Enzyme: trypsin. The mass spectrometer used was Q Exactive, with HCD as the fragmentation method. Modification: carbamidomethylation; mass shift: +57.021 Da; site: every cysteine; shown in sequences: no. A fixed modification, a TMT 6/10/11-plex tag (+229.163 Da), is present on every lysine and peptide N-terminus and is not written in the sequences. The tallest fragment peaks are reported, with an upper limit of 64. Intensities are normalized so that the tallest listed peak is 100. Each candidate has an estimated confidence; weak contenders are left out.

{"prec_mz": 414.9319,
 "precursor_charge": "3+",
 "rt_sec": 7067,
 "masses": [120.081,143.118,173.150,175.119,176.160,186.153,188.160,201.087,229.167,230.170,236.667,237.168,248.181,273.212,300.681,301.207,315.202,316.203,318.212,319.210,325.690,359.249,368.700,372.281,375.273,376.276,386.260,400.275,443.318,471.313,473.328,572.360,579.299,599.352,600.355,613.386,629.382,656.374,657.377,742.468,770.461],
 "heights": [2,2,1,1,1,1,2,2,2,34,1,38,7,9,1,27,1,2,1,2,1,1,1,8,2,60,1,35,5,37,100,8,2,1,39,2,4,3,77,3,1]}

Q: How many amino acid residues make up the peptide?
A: The peptide is 8 residues long.

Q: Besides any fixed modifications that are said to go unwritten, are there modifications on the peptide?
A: None to report.

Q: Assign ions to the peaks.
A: 376.276 y1 +K; 473.328 y2 +P; 237.168 y2++; 301.207 b1 +A; 400.275 b2 +V; 471.313 b3 +A; 600.355 b4 +E; 657.377 b5 +G; 770.461 b6 +I; 359.249 y1-NH3; 273.212 a1; 372.281 a2; 443.318 a3; 572.360 a4; 629.382 a5; 742.468 a6; 201.087 internal AE; 230.170 intact tag

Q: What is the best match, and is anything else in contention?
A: AVAEGIPK
Confidence: 0.99
Runners-up: nothing close

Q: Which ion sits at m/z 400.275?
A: The identity of the m/z 400.275 peak is b2: the first 2 residues (AV), charge 1+.

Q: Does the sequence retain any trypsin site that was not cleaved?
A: No.

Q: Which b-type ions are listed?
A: b1, b2, b3, b4, b5 and b6.